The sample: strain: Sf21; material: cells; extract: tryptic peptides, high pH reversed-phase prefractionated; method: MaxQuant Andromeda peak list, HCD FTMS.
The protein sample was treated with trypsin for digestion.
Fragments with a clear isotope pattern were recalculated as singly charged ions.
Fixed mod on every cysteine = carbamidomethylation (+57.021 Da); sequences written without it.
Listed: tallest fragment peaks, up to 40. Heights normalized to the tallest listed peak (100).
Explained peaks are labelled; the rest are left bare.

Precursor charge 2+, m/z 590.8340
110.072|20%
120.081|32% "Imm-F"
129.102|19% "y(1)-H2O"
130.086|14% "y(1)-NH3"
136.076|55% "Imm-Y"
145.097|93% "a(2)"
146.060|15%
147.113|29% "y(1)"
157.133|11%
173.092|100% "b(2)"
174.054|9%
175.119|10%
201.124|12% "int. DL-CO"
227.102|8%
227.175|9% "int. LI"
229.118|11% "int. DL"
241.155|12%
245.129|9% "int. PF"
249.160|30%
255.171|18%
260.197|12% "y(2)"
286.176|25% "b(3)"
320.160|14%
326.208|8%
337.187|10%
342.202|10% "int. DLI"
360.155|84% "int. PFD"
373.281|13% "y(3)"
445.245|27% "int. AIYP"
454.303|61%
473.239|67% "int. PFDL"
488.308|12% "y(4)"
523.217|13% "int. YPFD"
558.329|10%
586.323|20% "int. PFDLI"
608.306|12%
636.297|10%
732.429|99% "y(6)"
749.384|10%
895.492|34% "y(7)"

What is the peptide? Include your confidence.
TAIYPFDLIK
ID confidence: almost certain
Also possible: none in contention

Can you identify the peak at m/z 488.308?
What appears at m/z 488.308 is y(4), namely the last 4 residues (DLIK), charge 1+.